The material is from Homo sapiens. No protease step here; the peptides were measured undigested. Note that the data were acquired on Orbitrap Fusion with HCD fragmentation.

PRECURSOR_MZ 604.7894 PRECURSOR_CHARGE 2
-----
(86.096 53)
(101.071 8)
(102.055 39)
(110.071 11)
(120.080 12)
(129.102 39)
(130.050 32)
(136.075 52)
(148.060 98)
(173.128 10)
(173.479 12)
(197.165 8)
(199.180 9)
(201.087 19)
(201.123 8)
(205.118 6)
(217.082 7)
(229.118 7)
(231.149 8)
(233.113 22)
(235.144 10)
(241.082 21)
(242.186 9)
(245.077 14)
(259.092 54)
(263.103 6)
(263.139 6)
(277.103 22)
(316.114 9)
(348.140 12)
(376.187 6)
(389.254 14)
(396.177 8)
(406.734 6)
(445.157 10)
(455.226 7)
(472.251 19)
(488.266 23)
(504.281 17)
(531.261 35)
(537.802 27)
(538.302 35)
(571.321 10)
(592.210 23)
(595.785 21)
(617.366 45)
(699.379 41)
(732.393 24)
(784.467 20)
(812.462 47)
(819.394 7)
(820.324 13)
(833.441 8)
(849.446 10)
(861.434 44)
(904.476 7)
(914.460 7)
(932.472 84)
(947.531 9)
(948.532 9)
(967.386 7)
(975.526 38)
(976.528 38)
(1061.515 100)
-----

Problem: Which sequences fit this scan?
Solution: {"KIFDIDEAEE": 0.99}

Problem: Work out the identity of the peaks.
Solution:
mz,ion
86.096,L/I immonium
102.055,E immonium
120.080,F immonium
130.050,y1-H2O
148.060,y1
201.087,internal-EA
201.123,internal-DI-CO
217.082,internal-DE-CO
229.118,internal-DI
242.186,b2
245.077,internal-DE
259.092,y2-H2O
263.103,internal-FD
277.103,y2
316.114,internal-DEA
348.140,y3
376.187,internal-IFD
389.254,b3
445.157,internal-DEAE
504.281,b4
531.261,b9++
592.210,y5
595.785,precursor-H2O++
617.366,b5
732.393,b6
820.324,y7
833.441,a7
861.434,b7
904.476,a8
914.460,b8-H2O
932.472,b8
967.386,y8
1061.515,b9

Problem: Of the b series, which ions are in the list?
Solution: b2, b3, b4, b5, b6, b7, b8 and b9.